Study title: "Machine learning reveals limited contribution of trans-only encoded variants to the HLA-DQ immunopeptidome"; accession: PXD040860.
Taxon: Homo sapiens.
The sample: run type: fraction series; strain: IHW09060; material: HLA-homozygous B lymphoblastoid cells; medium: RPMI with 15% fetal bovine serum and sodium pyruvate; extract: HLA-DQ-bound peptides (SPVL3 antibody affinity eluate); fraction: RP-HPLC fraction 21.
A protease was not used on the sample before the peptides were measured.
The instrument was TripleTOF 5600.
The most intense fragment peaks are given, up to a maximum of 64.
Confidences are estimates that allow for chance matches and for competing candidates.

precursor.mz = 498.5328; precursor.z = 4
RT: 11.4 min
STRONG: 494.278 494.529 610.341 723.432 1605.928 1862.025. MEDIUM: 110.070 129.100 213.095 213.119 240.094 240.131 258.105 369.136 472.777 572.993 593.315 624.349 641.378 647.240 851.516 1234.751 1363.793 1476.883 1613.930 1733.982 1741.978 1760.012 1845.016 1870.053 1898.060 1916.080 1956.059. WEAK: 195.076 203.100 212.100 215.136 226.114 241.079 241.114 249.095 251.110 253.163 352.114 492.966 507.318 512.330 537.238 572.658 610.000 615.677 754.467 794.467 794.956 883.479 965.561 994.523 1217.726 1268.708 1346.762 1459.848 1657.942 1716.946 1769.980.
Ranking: {"KEQEIERLNKLLRQHG": 0.99}
Chemical formula: C85H147N29O26; Explained intensity: 61%; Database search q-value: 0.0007; Protein: Voltage-gated hydrogen channel 1 (HVCN1, Q96D96); Residues: 252-267; Precursor neutral mass: 1990.102 Da; Order not shown by the fragments: K1-E2, R7-L8, L12-Q14
What each peak is:
y(2): 213.095
y(5): 610.341
y(6): 723.432
y(7): 851.516
y(8): 965.561
y(10): 1234.751
y(11): 1363.793
y(12): 1476.883
y(12)³⁺: 492.966
y(13): 1605.928
y(14): 1733.982
b(10): 1268.708
b(15): 1916.080
y(5)-NH3: 593.315
y(10)-NH3: 1217.726
y(11)-NH3: 1346.762
y(12)-NH3: 1459.848
y(13)-H2O²⁺: 794.467
y(13)-NH3²⁺: 794.956
y(14)-NH3: 1716.946
y(15)-H2O: 1845.016
b(2)-H2O: 240.131
b(2)-NH3: 241.114
b(15)-H2O: 1898.060
p-NH3⁴⁺: 494.278
EQ-H2O internal: 240.094
EQ internal: 258.105
RLNK internal: 512.330
immonium H: 110.070
p-NH3⁴⁺+i: 494.529